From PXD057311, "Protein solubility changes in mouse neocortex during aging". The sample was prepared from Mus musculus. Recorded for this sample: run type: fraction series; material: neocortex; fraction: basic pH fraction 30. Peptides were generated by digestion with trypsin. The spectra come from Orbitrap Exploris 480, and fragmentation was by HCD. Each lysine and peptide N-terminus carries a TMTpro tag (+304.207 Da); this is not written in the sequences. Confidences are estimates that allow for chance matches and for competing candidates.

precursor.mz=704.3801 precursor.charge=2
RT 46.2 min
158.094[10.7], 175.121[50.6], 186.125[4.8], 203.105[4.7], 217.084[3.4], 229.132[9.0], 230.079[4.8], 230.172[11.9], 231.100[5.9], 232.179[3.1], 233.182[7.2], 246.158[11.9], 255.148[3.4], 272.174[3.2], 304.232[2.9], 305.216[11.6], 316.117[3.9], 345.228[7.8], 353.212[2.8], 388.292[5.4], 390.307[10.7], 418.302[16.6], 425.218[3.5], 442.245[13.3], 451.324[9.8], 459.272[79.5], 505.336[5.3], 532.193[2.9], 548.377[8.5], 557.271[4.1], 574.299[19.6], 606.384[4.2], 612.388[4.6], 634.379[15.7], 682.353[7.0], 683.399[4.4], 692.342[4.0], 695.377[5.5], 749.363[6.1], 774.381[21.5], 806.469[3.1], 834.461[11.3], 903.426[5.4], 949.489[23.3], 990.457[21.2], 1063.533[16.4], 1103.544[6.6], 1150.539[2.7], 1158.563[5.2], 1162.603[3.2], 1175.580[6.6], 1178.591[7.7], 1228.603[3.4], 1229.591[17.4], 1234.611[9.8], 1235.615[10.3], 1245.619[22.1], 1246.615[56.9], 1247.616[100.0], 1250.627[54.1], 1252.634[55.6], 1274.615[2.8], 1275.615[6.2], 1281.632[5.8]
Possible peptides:
- LSEAEDNVAR: 99%
PTMs: only the fixed ones
Elemental formula: C52[13C]7H99N15[15N]2O22
Explained intensity: 45%
Protein's organism: Mus musculus
Neutral mass: 1406.746 Da
Annotation: 158.094 is y1-NH3; 175.121 is y1; 217.084 is internal SE; 229.132 is y2-NH3; 230.079 is internal DN; 246.158 is y2; 305.216 is tag ion; 316.117 is internal AED; 345.228 is y3; 390.307 is a1; 418.302 is b1; 442.245 is y4-NH3; 459.272 is y4; 505.336 is b2; 557.271 is y5-NH3; 574.299 is y5; 606.384 is a3; 634.379 is b3; 695.377 is precursor-H2O²⁺; 774.381 is y7; 806.469 is a5; 834.461 is b5; 903.426 is y8; 949.489 is b6; 990.457 is y9; 1063.533 is b7; 1162.603 is b8